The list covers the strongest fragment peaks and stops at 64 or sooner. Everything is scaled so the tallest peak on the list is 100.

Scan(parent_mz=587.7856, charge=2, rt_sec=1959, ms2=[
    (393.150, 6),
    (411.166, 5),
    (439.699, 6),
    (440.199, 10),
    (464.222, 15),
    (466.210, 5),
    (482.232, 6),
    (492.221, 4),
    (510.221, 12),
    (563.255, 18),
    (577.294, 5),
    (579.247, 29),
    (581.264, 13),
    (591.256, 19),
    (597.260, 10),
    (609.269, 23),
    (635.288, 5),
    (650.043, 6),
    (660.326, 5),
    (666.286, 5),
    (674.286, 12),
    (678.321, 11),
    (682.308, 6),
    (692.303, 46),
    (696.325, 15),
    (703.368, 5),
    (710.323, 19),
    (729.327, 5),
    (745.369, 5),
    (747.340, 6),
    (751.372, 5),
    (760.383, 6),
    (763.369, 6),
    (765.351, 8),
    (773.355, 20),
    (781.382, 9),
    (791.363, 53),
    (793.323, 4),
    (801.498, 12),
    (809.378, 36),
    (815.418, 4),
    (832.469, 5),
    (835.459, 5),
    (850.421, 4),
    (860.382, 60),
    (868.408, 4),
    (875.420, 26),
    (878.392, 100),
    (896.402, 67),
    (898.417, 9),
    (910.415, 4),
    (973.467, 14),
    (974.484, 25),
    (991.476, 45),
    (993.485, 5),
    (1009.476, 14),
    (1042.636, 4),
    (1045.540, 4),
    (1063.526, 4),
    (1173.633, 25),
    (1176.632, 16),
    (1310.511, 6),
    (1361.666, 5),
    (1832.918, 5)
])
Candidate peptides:
1. EAVDGHTVSIF, probability 0.99
Modifications: none | Formula: C52H79N13O18 | Calculated mass: 1173.5666 Da | Bond coverage: 10 of 10 | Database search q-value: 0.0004 | Source protein: TNF receptor-associated factor 5 (TRAF5, O00463) | Protein positions: 419-429 | Taxon: Homo sapiens | Order not fixed by the main ion series: none
Assigned peaks:
ion	m/z
b9-H2O(2+)	439.699
a6	581.264
b6-H2O	591.256
b6	609.269
a7	682.308
b7-H2O	692.303
y6	703.368
b7	710.323
y7	760.383
a8	781.382
b8-H2O	791.363
b8	809.378
a9	868.408
y8	875.420
b9-H2O	878.392
b9	896.402
y9	974.484
b10-H2O	991.476
b10	1009.476
y10	1045.540

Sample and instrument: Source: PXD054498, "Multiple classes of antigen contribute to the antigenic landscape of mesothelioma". Sample organism: Homo sapiens. These peptides were analyzed without prior protease digestion. Instrument used: Bruker Daltonics timsTOF series.